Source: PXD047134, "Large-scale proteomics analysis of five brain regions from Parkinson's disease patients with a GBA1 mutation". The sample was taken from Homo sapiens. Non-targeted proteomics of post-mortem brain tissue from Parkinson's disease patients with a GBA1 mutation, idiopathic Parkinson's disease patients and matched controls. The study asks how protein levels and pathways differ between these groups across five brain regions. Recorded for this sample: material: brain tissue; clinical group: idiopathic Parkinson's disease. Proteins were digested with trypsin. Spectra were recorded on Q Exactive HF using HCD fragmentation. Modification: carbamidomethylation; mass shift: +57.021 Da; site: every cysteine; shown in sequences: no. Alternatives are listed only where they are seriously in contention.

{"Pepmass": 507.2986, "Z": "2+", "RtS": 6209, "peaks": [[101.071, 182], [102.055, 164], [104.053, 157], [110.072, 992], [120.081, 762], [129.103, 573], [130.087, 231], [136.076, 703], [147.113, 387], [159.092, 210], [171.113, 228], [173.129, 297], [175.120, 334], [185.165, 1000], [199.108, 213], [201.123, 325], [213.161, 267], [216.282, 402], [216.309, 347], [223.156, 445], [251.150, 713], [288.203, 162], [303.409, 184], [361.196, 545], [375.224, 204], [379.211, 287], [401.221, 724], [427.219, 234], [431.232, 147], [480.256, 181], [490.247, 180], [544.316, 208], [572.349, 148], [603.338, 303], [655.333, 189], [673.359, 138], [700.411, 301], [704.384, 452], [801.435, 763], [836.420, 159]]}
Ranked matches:
* LVPTLDLDK	secure
PTMs: none; Calculated monoisotopic mass: 1012.5805 Da; Bonds covered: 6 of 8; Source protein: Ubiquitin-like modifier-activating enzyme ATG7 (ATG7, O95352); Position in protein: 344-352; Taxon: Homo sapiens; Residues the ladder does not order: L1-V2, L7-D8
Ion assignments: y1-H2O 129.103; y1-NH3 130.087; y1 147.113; a2 185.165; b2 213.161; y3 375.224; y7^2 401.221; int. PTLD 427.219; y4 490.247; y5 603.338; int. PTLDLD 655.333; y6 704.384; y7 801.435